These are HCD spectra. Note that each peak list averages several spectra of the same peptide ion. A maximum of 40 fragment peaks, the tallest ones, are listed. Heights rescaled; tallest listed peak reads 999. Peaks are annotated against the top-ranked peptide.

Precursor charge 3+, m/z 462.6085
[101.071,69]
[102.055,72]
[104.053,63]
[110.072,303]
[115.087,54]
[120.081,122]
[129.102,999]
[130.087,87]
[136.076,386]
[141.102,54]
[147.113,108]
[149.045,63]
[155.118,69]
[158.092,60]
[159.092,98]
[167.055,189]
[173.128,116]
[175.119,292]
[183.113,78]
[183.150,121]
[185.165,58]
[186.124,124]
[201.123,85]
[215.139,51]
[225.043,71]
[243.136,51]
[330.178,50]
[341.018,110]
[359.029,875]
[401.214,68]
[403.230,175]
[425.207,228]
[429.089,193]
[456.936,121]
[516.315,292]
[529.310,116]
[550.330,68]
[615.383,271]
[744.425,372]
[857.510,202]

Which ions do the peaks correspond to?
Imm-E: 102.055
y1-NH3: 158.092
y1: 175.119
b2-NH3: 183.113
internal SGGK: 330.178
b5: 401.214
y3: 403.230
parent-NH3^3: 456.936
y4: 516.315
b6: 529.310
y10^2: 550.330
y5: 615.383
y6: 744.425
y7: 857.510

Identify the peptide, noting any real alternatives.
{"KASGGKIEVLVER": "near certain, 99%"}

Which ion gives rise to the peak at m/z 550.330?
m/z 550.330, ion y10^2, the last 10 residues (GGKIEVLVER), charge 2+.

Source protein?
S-adenosylmethionine:tRNA ribosyltransferase-isomerase (queA, P0A7F9), residues 72 to 84.

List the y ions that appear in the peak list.
y1, y3, y4, y5, y6, y7 and y10.